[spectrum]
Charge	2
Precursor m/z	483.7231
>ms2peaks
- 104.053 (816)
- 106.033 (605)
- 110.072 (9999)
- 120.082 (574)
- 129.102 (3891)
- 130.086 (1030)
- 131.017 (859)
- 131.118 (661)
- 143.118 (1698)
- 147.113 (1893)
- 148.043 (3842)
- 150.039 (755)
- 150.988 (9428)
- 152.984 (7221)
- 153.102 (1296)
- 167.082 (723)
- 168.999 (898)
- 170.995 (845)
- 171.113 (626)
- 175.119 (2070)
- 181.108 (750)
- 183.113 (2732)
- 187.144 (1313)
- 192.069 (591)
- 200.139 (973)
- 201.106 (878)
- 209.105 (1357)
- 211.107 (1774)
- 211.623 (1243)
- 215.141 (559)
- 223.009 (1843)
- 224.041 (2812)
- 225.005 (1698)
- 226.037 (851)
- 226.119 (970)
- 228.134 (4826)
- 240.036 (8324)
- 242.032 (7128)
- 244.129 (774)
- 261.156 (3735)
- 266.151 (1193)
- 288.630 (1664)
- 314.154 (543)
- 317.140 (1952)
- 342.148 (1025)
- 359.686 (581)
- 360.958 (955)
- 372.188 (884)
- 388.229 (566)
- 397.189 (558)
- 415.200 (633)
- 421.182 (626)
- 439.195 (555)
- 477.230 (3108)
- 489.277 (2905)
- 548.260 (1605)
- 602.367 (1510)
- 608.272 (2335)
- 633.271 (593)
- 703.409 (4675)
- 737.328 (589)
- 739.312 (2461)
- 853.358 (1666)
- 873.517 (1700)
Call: LNMMSENK
Confidence: 99%
Could also be: none
Modified residues: none
Error: +0.6 ppm
Matched intensity: 24%
Backbone bonds with an ion: 6 of 7
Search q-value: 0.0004
Organism: Bacillus subtilis
Observed mass: 965.432 Da
Residues the ladder does not order: S5-E6
Peak assignments: b2 (228.134), y1-H2O (129.102), y2 (261.156), y4 (477.230), y6 (739.312), y5 (608.272), y1 (147.113), b2-NH3 (211.107), y7 (853.358), y1-NH3 (130.086), b3-NH3 (342.148), a2 (200.139), y3-H2O (372.188), M immonium (104.053), y2-NH3 (244.129)

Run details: The material is from Bacillus subtilis subsp. subtilis str. 168. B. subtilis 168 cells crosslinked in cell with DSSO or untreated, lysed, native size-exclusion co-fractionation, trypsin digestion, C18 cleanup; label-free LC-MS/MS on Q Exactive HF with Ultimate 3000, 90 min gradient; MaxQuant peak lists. Sample details: strain: 168. Proteins were proteolysed with trypsin.